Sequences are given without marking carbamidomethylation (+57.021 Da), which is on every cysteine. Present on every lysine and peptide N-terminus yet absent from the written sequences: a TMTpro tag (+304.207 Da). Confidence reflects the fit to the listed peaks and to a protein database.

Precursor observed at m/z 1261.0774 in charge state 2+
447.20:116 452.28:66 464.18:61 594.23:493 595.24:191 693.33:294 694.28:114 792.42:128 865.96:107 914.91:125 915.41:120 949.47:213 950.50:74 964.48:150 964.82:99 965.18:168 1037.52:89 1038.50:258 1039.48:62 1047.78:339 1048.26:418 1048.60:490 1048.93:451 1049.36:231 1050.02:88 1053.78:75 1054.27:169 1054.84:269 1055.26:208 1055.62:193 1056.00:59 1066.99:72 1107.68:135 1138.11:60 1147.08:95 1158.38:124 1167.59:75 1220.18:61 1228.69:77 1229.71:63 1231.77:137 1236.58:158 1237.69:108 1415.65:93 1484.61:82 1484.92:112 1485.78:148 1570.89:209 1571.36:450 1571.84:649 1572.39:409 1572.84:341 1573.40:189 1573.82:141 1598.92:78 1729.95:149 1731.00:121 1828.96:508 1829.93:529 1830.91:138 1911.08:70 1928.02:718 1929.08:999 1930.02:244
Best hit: QCQDLGTFTENMVVFGCPN 99%
Monoisotopic mass: 2520.1408 Da; Precursor error: -0.2 ppm; Intensity explained: 41%; Bonds covered: 9 of 18; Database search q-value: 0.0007; Measured neutral mass: 2520.140 Da; Residues whose order the peaks leave open: Q1-C2, Q3-L5, G6-T7, F8-E10, G16-N19
Peaks accounted for: {"y4": 447.20, "y5": 594.23, "y7": 792.42, "y9": 1037.52, "y17": 1929.08, "b5": 949.47, "b7": 1107.68, "b10": 1484.92, "b11": 1598.92, "b12": 1729.95, "b13": 1828.96, "b14": 1928.02, "b8-18": 1236.58, "a11": 1570.89, "y6 or a3": 693.33, "y5 M+1": 595.24, "b5 M+1": 950.50, "b12 M+1": 1731.00, "b13 M+1": 1829.93, "y17 M+1": 1930.02}

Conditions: The sample was prepared from Macaca mulatta. Recorded for this sample: run type: fraction series; material: seminal fluid; mixed conditions: pre-THC, moderate THC, heavy THC and post-discontinuation samples plus pooled reference. Digestion was done with trypsin. Recorded on Orbitrap Fusion. Expect fragment mass errors of up to 0.5 m/z.